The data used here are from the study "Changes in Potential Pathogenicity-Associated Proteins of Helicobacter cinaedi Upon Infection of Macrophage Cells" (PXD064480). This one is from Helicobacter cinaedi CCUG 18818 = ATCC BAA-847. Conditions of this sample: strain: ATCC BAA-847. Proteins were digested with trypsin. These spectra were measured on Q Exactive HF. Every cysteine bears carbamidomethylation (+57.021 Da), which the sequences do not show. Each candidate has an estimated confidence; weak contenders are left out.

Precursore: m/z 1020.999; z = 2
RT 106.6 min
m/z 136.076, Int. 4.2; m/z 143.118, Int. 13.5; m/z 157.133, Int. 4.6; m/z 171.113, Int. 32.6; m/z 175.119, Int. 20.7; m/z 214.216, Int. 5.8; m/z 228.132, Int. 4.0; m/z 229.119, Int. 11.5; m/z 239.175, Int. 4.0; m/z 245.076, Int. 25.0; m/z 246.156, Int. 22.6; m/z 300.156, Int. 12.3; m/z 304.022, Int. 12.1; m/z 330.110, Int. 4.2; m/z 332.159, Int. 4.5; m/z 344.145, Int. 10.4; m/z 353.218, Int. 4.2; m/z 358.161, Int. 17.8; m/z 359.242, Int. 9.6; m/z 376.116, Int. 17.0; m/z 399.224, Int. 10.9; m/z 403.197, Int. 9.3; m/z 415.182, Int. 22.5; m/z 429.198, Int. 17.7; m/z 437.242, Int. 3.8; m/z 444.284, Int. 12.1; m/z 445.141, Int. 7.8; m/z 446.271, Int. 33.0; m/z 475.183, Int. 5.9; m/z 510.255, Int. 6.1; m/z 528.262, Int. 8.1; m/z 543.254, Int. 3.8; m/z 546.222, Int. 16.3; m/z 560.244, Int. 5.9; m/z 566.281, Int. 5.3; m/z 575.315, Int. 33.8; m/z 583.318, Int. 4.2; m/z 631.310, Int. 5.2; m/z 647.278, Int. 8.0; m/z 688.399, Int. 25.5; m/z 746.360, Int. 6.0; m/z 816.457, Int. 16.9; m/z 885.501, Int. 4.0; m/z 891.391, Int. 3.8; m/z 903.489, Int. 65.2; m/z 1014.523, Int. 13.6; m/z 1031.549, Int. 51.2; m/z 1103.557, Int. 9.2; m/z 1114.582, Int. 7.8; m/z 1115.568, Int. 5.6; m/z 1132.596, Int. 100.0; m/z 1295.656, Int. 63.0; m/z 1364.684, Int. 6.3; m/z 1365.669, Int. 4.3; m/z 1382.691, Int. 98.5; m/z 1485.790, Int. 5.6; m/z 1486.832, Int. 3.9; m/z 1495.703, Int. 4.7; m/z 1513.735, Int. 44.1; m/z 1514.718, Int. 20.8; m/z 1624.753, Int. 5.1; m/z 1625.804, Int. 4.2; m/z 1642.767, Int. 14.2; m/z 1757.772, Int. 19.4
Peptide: VAIDEMSYTQSQIESIAR
P(correct): 99%
Modified residues: none | Calculated mass: 2039.9834 Da | Share of listed intensity explained: 77% | Bond coverage: 15 of 17 | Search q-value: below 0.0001 | From protein: 3-isopropylmalate dehydrogenase (leuB, A0AAI8MR66) | Residues: 156-173 | Species: Helicobacter cinaedi | Precursor neutral mass: 2039.983 Da | Order taken from the database: V1-A2, I3-D4
Peaks accounted for:
1132.596 y(10)
1382.691 y(12)
903.489 y(8)
1295.656 y(11)
1031.549 y(9)
1513.735 y(13)
575.315 y(5)
446.271 y(4)
171.113 b(2)
688.399 y(6)
245.076 int(DE)
246.156 y(2)
175.119 y(1)
358.161 int(IDE)
429.198 int(AIDE)
376.116 int(DEM)
816.457 y(7)
1642.767 y(14)
1014.523 y(9)-NH3
143.118 a(2)
300.156 int(AID)
229.119 int(ID)
399.224 b(4)
359.242 y(3)
528.262 b(5)
1114.582 y(10)-H2O
1364.684 y(12)-H2O
510.255 b(5)-H2O
1115.568 y(10)-NH3
1624.753 y(14)-H2O
1365.669 y(12)-NH3
136.076 imm(Y)
891.391 b(8)-H2O